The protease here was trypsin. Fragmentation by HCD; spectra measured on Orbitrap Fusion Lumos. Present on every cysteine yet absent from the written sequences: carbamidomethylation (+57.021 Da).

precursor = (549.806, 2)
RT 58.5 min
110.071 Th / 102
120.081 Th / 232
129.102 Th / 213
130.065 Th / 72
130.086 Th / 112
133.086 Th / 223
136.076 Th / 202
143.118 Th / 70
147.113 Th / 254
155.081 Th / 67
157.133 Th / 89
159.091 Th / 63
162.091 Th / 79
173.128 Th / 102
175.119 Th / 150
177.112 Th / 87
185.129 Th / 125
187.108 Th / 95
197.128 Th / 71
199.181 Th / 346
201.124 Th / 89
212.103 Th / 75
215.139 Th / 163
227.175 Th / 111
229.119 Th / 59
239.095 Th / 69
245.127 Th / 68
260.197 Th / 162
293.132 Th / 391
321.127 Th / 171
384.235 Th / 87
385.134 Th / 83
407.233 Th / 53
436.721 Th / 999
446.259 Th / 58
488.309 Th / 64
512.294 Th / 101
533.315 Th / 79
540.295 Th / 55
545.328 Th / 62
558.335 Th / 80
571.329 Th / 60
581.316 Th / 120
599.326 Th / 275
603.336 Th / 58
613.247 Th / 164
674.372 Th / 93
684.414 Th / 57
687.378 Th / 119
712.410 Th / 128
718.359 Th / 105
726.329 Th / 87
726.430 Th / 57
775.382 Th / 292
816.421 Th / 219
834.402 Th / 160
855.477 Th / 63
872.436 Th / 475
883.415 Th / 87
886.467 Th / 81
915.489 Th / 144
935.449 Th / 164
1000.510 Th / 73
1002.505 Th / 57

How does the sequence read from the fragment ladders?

At charge 2+, a precursor m/z of 549.806 gives a neutral mass of 1097.597 Da.

y series, reading in from the C-terminus, initial value water plus a proton (19.018):
y1 147.113: +128.095 = K
y2 260.197: +113.084 = L/I
y4 488.309: +228.112 = a gap that could be D + L/I, or E + V, or M + P
y5 603.336: +115.027 = D
y6 718.359: +115.023 = tentatively D
y7 775.382: +57.023 = G
y8 872.436: +97.054 = P
From the last y ion to the whole peptide (MH+): 226.17 = tentatively L/I + L/I

These singly charged ions give only part of the sequence: {226.17}PG{115.023}D{228.112}LK. L stands for leucine or isoleucine, which have the same mass.

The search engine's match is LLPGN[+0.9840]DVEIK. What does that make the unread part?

226.17 = LL (calculated 226.168)
115.023 = N[+0.9840] (calculated 115.027)
228.112 = VE (calculated 228.111)
Its calculated mass is 1097.597 Da, and the precursor gives 1097.597.

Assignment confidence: 99%
Annotation: 129.102 y1-H2O | 130.086 y1-NH3 | 147.113 y1 | 199.181 a2 | 227.175 b2 | 260.197 y2 | 385.134 internal PGN[+0.9840]D | 436.721 y8²⁺ | 488.309 y4 | 603.336 y5 | 613.247 internal PGN[+0.9840]DVE | 718.359 y6 | 775.382 y7 | 872.436 y8